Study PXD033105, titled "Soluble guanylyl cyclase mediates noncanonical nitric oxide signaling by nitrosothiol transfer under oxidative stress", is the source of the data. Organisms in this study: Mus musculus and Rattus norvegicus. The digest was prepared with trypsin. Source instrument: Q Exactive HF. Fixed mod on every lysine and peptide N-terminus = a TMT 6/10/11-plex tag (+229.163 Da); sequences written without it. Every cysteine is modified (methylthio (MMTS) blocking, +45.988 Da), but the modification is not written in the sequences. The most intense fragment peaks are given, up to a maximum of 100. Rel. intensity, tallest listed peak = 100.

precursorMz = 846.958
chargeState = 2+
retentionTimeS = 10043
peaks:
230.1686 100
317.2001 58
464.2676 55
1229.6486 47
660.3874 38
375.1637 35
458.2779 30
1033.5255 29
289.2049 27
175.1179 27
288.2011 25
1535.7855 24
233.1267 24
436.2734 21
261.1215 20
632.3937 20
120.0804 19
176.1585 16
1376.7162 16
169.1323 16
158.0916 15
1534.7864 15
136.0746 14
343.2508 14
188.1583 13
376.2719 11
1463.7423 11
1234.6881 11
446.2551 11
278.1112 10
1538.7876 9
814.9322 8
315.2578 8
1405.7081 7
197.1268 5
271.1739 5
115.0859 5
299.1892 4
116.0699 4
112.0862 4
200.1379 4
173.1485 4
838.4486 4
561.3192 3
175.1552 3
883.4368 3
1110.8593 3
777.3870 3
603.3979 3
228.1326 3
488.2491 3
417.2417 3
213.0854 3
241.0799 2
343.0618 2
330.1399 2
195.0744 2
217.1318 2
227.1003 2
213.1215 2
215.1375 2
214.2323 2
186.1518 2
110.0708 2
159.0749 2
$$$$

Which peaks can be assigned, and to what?
175.1179 [y(1) +R], 288.2011 [y(2) +L], 417.2417 [y(3) +E], 1033.5255 [y(8)], 1229.6486 [y(10) +PV], 1376.7162 [y(11) +F], 317.2001 [b(1) +S], 464.2676 [b(2) +F], 561.3192 [b(3) +P], 660.3874 [b(4) +V], 1405.7081 [b(10)], 158.0916 [y(1)-17], 271.1739 [y(2)-17], 446.2551 [b(2)-18], 289.2049 [a(1)], 436.2734 [a(2)], 632.3937 [a(4)], 838.4486 [parent-17(2+)], 169.1323 [int PV-28], 197.1268 [int PV], 200.1379 [int NL-28], 228.1326 [int NL], 233.1267 [int PY-28], 261.1215 [int PY], 278.1112 [int YN], 375.1637 [int PYN], 488.2491 [int PYNL], 112.0862 [R-17 immonium], 120.0804 [F immonium], 136.0746 [Y immonium], 230.1686 [tag ion]

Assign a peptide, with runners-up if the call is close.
{"SFPVPYNLEELR": "near certain"}

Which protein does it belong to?
UDP-glucuronosyltransferase 1A6 (Ugt1a6, P08430, Rattus norvegicus), residues 76 to 87 (shared; other genes: 2).

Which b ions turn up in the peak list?
b1, b2, b3, b4 and b10.